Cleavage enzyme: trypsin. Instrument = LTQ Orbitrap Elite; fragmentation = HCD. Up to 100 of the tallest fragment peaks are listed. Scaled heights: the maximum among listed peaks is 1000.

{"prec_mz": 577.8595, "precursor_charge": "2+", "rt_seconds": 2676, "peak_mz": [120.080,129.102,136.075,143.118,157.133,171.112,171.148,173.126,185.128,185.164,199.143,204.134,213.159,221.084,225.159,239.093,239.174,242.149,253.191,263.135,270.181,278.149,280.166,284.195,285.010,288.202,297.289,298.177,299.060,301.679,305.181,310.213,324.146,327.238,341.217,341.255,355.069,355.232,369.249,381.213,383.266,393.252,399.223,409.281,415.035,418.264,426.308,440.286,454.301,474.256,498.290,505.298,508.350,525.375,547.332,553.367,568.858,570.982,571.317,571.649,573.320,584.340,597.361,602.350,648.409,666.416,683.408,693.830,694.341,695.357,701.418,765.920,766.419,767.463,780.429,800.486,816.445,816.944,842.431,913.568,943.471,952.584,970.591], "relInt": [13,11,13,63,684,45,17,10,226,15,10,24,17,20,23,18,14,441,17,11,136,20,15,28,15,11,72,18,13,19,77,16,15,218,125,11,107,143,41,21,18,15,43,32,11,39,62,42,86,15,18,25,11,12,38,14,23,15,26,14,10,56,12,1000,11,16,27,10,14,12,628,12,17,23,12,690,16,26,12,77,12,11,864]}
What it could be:
  AIGLVVPSLTGK: 0.99
Modified residues: none; Calculated monoisotopic mass: 1153.7071 Da; Intensity explained: 86%; Backbone bonds with an ion: 9 of 11; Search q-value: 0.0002; Measured neutral mass: 1153.704 Da; Stretches of unproven order: A1-I2, G11-K12
Fragment matches: [(204.13, "y2"), (305.18, "y3"), (418.26, "y4"), (505.30, "y5"), (602.35, "y6"), (301.68, "y6^2"), (701.42, "y7"), (800.49, "y8"), (913.57, "y9"), (970.59, "y10"), (185.13, "b2"), (242.15, "b3"), (355.23, "b4"), (454.30, "b5"), (553.37, "b6"), (129.10, "y1-18"), (584.34, "y6-18"), (683.41, "y7-18"), (952.58, "y10-18"), (157.13, "a2"), (327.24, "a4"), (426.31, "a5"), (525.38, "a6"), (568.86, "precursor-18^2"), (143.12, "internal-IG-28"), (171.11, "internal-IG"), (171.15, "internal-VV-28"), (185.16, "internal-LV-28"), (199.14, "internal-VV"), (213.16, "internal-LV"), (270.18, "internal-GLV"), (280.17, "internal-PSL-18"), (284.20, "internal-IGL"), (298.18, "internal-PSL"), (369.25, "internal-GLVV"), (383.27, "internal-IGLV"), (399.22, "internal-PSLT"), (409.28, "internal-LVVP")]